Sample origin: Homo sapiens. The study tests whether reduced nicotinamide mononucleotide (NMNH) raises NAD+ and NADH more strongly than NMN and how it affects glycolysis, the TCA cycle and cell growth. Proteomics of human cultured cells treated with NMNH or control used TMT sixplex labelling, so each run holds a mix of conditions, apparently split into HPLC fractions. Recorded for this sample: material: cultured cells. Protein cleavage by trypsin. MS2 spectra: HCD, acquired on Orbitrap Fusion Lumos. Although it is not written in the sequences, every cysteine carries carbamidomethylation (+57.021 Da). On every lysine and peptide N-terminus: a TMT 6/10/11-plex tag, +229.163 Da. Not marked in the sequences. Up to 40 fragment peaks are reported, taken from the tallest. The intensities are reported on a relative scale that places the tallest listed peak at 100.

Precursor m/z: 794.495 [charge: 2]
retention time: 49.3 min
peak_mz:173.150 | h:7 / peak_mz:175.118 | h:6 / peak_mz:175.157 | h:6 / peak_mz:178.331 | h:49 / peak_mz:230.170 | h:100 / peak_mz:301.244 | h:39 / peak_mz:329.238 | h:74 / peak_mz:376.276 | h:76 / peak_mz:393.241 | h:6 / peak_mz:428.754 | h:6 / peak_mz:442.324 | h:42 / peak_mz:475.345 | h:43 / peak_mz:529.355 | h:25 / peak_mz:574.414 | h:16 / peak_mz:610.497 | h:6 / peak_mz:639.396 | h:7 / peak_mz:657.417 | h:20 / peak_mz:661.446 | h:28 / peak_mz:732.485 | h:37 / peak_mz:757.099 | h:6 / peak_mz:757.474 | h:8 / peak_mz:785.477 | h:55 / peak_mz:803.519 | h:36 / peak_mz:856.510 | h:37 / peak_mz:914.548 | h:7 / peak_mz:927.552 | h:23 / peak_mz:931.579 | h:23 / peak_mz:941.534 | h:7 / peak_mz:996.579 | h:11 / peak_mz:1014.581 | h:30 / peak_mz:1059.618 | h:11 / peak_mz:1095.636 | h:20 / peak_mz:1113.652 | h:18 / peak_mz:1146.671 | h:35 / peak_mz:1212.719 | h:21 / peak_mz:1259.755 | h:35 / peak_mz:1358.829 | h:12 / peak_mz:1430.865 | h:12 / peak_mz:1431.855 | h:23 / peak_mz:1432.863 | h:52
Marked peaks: 376.276 -> y1 +K, 475.345 -> y2 +V, 574.414 -> y3 +V, 661.446 -> y4 +S, 732.485 -> y5 +A, 803.519 -> y6 +A, 931.579 -> y7 +Q, 1146.671 -> y9 +SQ, 1259.755 -> y10 +L, 329.238 -> b1 +V, 442.324 -> b2 +L, 529.355 -> b3 +S, 657.417 -> b4 +Q, 785.477 -> b5 +Q, 856.510 -> b6 +A, 927.552 -> b7 +A, 1014.581 -> b8 +S, 1113.652 -> b9 +V, 1212.719 -> b10 +V, 914.548 -> y7-NH3, 996.579 -> b8-H2O, 1095.636 -> b9-H2O, 301.244 -> a1, 757.474 -> a5, 230.170 -> whole tag
Proposed peptide: VLSQQAASVVK (confidence 99%)
Mods: only the fixed ones; Calculated mass: 1586.9761 Da; Share of listed intensity explained: 80%; Cleavages seen: 10 of 10; Protein's organism: Homo sapiens